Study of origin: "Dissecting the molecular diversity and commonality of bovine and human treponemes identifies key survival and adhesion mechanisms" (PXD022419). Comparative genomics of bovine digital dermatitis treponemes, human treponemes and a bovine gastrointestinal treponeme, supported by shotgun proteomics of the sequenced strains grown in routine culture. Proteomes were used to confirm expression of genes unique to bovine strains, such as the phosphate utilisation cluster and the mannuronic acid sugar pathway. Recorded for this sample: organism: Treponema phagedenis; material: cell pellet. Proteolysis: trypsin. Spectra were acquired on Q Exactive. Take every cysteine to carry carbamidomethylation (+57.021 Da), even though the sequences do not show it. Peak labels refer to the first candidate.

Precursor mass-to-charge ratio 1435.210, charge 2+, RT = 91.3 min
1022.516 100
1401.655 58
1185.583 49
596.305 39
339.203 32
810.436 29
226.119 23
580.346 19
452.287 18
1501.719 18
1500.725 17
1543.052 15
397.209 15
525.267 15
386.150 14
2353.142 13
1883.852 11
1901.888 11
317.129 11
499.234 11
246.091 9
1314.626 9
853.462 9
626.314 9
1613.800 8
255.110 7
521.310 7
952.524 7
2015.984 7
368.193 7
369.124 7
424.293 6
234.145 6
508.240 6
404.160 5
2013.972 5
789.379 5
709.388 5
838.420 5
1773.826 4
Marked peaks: 234.145: y2, 397.209: y3, 525.267: y4, 596.305: y5, 709.388: y6, 810.436: y7, 1022.516: y9, 1185.583: y10, 1314.626: y11, 1401.655: y12, 1500.725: y13, 1613.800: y14, 1773.826: y15, 1901.888: y16, 246.091: b2, 317.129: b3, 404.160: b4, 508.240: y4-17, 386.150: b4-18, 499.234: b5-18, 838.420: b8-17, 226.119: int. PQ, 339.203: int. LPQ, 452.287: int. LPQL, 580.346: int. PQLLQ, 626.314: int. PDTIAQ, 1501.719: y13 iso1
Proposed peptide: MNASLPQLLQCIVSEYPDTIAQYSK - very high
Modified residues: only the fixed ones
Calculated monoisotopic mass: 2868.4038 Da
Matched intensity: 84%
Bonds covered: 17 of 24
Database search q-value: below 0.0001
Measured neutral mass: 2868.405 Da
Residues whose order the peaks leave open: M1-N2, L5-L9, P17-D18, S24-K25